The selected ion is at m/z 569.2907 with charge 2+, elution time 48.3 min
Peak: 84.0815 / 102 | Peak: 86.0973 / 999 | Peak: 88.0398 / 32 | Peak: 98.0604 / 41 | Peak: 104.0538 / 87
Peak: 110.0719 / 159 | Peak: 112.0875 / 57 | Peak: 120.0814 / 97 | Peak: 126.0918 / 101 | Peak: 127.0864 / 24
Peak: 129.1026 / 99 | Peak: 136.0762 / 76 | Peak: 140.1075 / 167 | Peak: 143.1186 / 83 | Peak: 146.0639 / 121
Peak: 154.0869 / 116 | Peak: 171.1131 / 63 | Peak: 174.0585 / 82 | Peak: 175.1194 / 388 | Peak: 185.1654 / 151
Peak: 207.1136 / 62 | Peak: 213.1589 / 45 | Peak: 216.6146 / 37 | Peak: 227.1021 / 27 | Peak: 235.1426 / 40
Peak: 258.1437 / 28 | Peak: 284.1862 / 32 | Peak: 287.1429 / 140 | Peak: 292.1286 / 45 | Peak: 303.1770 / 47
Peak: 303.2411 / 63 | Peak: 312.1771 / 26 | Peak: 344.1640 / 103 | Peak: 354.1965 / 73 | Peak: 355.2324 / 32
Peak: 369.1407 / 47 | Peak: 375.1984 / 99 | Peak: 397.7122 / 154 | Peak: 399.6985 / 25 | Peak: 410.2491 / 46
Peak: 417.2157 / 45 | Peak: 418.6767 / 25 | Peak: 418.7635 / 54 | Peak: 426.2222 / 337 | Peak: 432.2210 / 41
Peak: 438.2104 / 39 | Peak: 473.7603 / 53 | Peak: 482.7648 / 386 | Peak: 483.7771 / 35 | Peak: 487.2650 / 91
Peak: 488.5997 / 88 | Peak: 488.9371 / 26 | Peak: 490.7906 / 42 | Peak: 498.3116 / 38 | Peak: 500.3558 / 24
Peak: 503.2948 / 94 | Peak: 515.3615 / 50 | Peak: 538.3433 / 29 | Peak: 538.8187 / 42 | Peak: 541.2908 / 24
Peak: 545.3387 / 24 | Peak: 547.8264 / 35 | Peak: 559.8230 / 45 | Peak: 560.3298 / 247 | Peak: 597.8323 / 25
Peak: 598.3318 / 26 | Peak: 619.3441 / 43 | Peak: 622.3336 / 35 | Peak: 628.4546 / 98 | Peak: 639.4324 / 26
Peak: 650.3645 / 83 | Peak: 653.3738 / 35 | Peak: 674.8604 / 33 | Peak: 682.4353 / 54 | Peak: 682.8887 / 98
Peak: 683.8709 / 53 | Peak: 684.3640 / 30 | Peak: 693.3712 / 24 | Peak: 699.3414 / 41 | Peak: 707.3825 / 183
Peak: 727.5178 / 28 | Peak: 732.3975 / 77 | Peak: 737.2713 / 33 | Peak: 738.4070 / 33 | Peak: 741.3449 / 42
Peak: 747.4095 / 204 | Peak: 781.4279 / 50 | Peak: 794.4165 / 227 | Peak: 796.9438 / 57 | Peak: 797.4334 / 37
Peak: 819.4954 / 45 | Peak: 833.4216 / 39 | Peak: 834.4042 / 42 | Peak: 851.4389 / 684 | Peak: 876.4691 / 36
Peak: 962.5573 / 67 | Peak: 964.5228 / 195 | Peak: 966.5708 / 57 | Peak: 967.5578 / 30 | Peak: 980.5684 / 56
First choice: [Acetyl]-MLGSGFKAER (confident, 99%)
Elemental formula: C49H80N14O15S
Explained intensity: 56%
Cleavages seen: 8 of 9
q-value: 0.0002
Organism: Homo sapiens
Observed mass: 1136.567 Da
Peak annotations: {"imm. K-NH3": 84.0815, "imm. L/I": 86.0973, "imm. M": 104.0538, "imm. R-NH3": 112.0875, "imm. F": 120.0814, "internal LG-CO": 143.1186, "a1": 146.0639, "internal LG": 171.1131, "b1": 174.0585, "y1": 175.1194, "internal LGS": 258.1437, "b2": 287.1429, "internal SGF": 292.1286, "b3": 344.1640, "y6^2": 354.1965, "y3": 375.1984, "y7^2": 397.7122, "y8-H2O^2": 417.2157, "y8^2": 426.2222, "y9-H2O^2": 473.7603, "y9^2": 482.7648, "y4": 503.2948, "y5": 650.3645, "y6": 707.3825, "y7": 794.4165, "y8-H2O": 833.4216, "y8": 851.4389, "y9": 964.5228}

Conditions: Sampled organism(s): Homo sapiens. Sample conditions: strain: U2OS; material: cells (histone gel bands from total extract). The proteins were cleaved with trypsin. Data were collected with HCD fragmentation on Q Exactive HF.